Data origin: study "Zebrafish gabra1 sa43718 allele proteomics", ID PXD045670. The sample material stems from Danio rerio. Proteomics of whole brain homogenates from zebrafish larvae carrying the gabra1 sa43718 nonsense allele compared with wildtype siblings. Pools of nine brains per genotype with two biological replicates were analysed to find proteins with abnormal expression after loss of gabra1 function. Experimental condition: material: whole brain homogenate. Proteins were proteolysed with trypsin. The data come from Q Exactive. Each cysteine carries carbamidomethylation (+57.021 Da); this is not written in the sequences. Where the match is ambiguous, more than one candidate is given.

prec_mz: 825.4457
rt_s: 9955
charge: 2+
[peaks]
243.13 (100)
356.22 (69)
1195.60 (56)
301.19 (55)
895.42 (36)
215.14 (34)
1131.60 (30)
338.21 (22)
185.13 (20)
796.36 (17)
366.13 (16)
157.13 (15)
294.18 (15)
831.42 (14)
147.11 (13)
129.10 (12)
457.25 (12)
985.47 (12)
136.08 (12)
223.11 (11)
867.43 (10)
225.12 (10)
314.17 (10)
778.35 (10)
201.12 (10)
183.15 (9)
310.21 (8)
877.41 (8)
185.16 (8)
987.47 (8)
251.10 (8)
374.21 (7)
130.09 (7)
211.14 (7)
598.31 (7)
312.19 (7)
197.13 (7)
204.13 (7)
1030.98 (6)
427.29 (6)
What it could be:
1) ELLVPLTSSM(+15.99)YVPGK - 99%
Elemental formula: C75H124N16O23S; Matched intensity: 68%; Taxon: Danio rerio; Neutral mass: 1648.877 Da
Labelled peaks: {"y1": 147.11, "y2": 204.13, "y3": 301.19, "y9": 985.47, "y11": 1195.60, "y11²⁺": 598.31, "b2": 243.13, "b3": 356.22, "y1-H2O": 129.10, "y1-NH3": 130.09, "y11-CH4SO": 1131.60, "b2-H2O": 225.12, "b3-H2O": 338.21, "a2": 215.14, "internal PL-CO": 183.15, "internal VP": 197.13, "internal PL": 211.14, "internal PLT-H2O": 294.18, "internal LVP": 310.21, "internal PLT": 312.19, "Imm-Y": 136.08}